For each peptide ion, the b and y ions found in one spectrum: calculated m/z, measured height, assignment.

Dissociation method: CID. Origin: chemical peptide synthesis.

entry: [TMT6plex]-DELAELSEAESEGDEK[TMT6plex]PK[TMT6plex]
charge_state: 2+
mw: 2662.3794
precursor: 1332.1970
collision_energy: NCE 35
M/Z	Int.	assignment
376.276	3	y1
473.328	42	y2
474.240	28	b2
587.324	25	b3
658.361	30	b4
774.419	3	y10^2
787.404	69	b5
830.586	25	y3
838.941	1	y11^2
882.457	5	y12^2
900.488	44	b6
938.999	6	y13^2
959.629	100	y4
987.520	21	b7
1003.520	4	y14^2
1039.039	7	y15^2
1074.656	8	y5
1095.581	19	y16^2
1116.562	29	b8
1131.677	45	y6
1144.563	4	b17^2
1160.102	36	y17^2
1187.599	31	b9
1260.720	10	y7
1316.642	19	b10
1347.752	29	y8
1403.674	9	b11
1476.795	17	y9
1532.717	21	b12
1547.832	37	y10
1589.738	5	b13
1676.874	12	y11
1704.765	75	b14
1763.906	33	y12
1833.807	17	b15
1876.990	17	y13
//

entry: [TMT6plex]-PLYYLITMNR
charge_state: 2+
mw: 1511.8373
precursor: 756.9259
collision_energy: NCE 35
M/Z	Int.	assignment
289.162	3	y2
327.223	2	b1
420.202	6	y3
440.307	62	b2
521.250	23	y4
537.276	1	y8^2
593.818	2	y9^2
603.370	68	b3
634.334	28	y5
747.418	53	y6
766.434	58	b4
879.518	100	b5
910.482	84	y7
992.602	80	b6
1073.545	82	y8
1093.650	34	b7
1186.629	23	y9
1224.690	3	b8
1338.733	26	b9
//

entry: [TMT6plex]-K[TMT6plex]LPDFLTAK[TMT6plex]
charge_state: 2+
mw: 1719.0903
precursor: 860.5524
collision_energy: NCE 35
M/Z	Int.	assignment
331.226	1	y4^2
376.276	34	y1
447.313	13	y2
456.800	6	b4^2
530.334	4	b5^2
548.361	18	y3
587.428	82	b1
637.400	4	b7^2
661.445	10	y4
672.918	20	b8^2
700.512	61	b2
797.565	4	b3
808.513	100	y5
912.592	90	b4
923.540	5	y6
1020.593	89	y7
1059.660	9	b5
1133.677	43	y8
1172.744	14	b6
1273.792	9	b7
1344.829	15	b8
//

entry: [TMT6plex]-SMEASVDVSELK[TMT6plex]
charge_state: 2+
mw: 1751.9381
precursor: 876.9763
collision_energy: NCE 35
M/Z	Int.	assignment
317.202	5	b1
376.276	21	y1
448.243	6	b2
489.360	20	y2
577.285	28	b3
588.837	2	y9^2
618.402	8	y3
648.322	15	b4
653.359	1	y10^2
705.434	24	y4
718.879	3	y11^2
735.354	14	b5
804.503	53	y5
834.423	100	b6
919.530	21	y6
949.450	58	b7
1018.598	10	y7
1048.518	16	b8
1105.630	21	y8
1135.550	7	b9
1176.667	25	y9
1264.593	16	b10
1305.710	7	y10
1377.677	14	b11
1436.750	7	y11
//

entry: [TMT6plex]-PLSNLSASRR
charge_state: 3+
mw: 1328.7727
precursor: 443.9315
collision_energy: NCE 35
M/Z	Int.	assignment
166.114	2	y2^2
175.119	35	y1
209.630	2	y3^2
245.148	6	y4^2
288.664	15	y5^2
327.223	4	b1
331.220	7	y2
345.206	15	y6^2
402.228	17	y7^2
418.252	22	y3
489.289	23	y4
502.286	9	y9^2
527.339	26	b3
576.321	29	y5
578.338	97	b9^2
641.382	100	b4
689.405	2	y6
754.466	16	b5
841.498	5	b6
912.535	2	b7
999.567	3	b8
//

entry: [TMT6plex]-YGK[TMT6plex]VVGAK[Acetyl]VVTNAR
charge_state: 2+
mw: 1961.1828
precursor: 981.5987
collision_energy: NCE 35
M/Z	Int.	assignment
360.199	4	y3
393.234	12	b1
415.248	2	y7^2
450.255	4	b2
461.247	14	y4
528.812	9	y10^2
560.315	17	y5
567.358	7	b7^2
578.346	2	y11^2
652.411	73	b8^2
659.383	16	y6
701.945	50	b9^2
751.479	47	b10^2
756.975	12	y12^2
785.486	60	y13^2
802.003	18	b11^2
807.513	81	b3
829.489	24	y7
859.024	26	b12^2
894.543	44	b13^2
900.526	20	y8
906.581	82	b4
957.548	100	y9
1005.650	60	b5
1056.616	78	y10
1062.671	22	b6
1133.708	25	b7
1155.684	59	y11
1303.814	35	b8
1402.882	34	b9
1501.951	31	b10
1512.942	7	y12
1569.964	36	y13
1602.998	7	b11
1717.041	13	b12
1788.078	25	b13
//

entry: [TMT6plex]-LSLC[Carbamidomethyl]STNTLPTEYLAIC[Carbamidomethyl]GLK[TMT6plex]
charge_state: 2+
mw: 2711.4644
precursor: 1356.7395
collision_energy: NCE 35
M/Z	Int.	assignment
430.286	4	b2
489.360	2	y2
543.370	6	b3
546.381	8	y3
698.889	2	y10^2
703.401	7	b4
706.412	24	y4
747.415	1	y11^2
790.433	6	b5
819.496	13	y5
854.481	1	y13^2
890.533	20	y6
891.481	12	b6
962.027	2	y15^2
1003.617	11	y7
1005.524	19	b7
1085.558	3	y17^2
1106.571	38	b8
1142.100	2	y18^2
1166.681	17	y8
1185.616	2	y19^2
1219.655	56	b9
1295.723	11	y9
1316.708	13	b10
1396.771	4	y10
1417.756	4	b11
1493.823	100	y11
1546.798	8	b12
1606.908	13	y12
1707.955	9	y13
1709.862	6	b13
1821.998	7	y14
1822.946	9	b14
1893.983	6	b15
1923.046	4	y15
//

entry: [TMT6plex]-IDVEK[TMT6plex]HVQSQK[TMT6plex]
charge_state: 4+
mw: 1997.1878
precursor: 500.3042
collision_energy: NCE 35
M/Z	Int.	assignment
252.671	1	y2^2
343.254	2	b1
360.216	3	y4^2
376.276	19	y1
394.241	53	b6^3
409.750	4	y5^2
427.264	28	b7^3
438.275	36	y7^3
458.281	26	b2
469.950	57	b8^3
478.280	12	y6^2
481.289	7	y8^3
504.334	5	y2
514.312	31	y9^3
522.329	55	b5^2
541.647	3	b10^3
552.654	2	y10^3
557.350	3	b3
590.858	66	b6^2
591.366	100	y3
640.392	28	b7^2
656.909	2	y7^2
686.392	16	b4
704.422	5	b8^2
719.425	26	y4
721.430	3	y8^2
747.938	1	b9^2
818.493	2	y5
//

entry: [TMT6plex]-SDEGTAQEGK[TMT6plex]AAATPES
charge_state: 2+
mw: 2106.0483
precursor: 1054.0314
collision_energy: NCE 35
M/Z	Int.	assignment
317.202	2	b1
332.145	2	y3
432.229	36	b2
433.193	6	y4
561.272	28	b3
618.293	5	b4
719.341	13	b5
731.383	10	b10^2
766.901	13	b11^2
773.899	100	y14^2
790.378	14	b6
802.420	70	b12^2
837.939	47	b13^2
888.462	75	b14^2
918.437	12	b7
936.989	10	b15^2
1001.510	27	b16^2
1003.562	3	y8
1060.584	2	y9
1104.501	2	b9
1189.626	16	y10
1317.685	8	y11
1388.722	8	y12
1461.759	3	b10
1489.770	3	y13
1532.796	2	b11
1546.791	34	y14
1603.833	8	b12
1674.870	3	b13
1675.834	16	y15
1775.918	2	b14
1790.861	2	y16
//

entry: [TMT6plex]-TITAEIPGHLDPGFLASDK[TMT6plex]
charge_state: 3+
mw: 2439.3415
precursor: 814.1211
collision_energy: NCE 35
M/Z	Int.	assignment
376.276	12	y1
444.302	1	b2
491.303	3	y2
532.303	8	y8^2
545.350	2	b3
575.327	31	b9^2
578.335	9	y3
589.816	1	y9^2
616.387	2	b4
631.869	18	b10^2
649.372	14	y4
689.382	100	b11^2
714.888	4	y11^2
743.399	2	y12^2
745.429	25	b5
762.456	11	y5
766.420	4	b13^2
791.925	41	y13^2
839.954	10	b14^2
848.467	12	y14^2
858.513	45	b6
896.496	12	b15^2
909.524	4	y6
932.014	9	b16^2
966.546	5	y7
975.530	1	b17^2
999.031	2	y17^2
1012.588	8	b8
1033.044	9	b18^2
1055.573	1	y18^2
1063.599	58	y8
1149.646	2	b9
1178.625	16	y9
1262.731	1	b10
1291.710	5	y10
1377.758	5	b11
//

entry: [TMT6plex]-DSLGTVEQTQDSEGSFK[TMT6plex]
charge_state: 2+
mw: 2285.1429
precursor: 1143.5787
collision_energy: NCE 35
M/Z	Int.	assignment
345.197	9	b1
376.276	15	y1
432.229	8	b2
523.344	8	y2
545.313	16	b3
602.335	16	b4
610.376	8	y3
667.398	37	y4
703.382	17	b5
792.391	1	y12^2
796.440	8	y5
802.451	21	b6
883.472	100	y6
927.968	2	y15^2
931.493	30	b7
971.484	2	y16^2
998.499	19	y7
1059.552	24	b8
1126.558	23	y8
1160.600	5	b9
1227.605	23	y9
1288.658	10	b10
1355.664	17	y10
1403.685	68	b11
1484.707	23	y11
1490.717	6	b12
1583.775	9	y12
1619.760	17	b13
1676.781	4	b14
1684.823	3	y13
1741.844	12	y14
1763.813	1	b15
1854.928	3	y15
1910.882	3	b16
1941.960	11	y16
//

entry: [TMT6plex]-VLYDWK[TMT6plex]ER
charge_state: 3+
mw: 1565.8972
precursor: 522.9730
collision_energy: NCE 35
M/Z	Int.	assignment
175.119	4	y1
329.239	3	b1
424.253	100	y4^2
442.323	6	b2
481.766	2	y5^2
563.298	1	y6^2
605.386	2	b3
619.840	5	y7^2
632.379	11	b6^2
696.900	36	b7^2
720.413	56	b4
//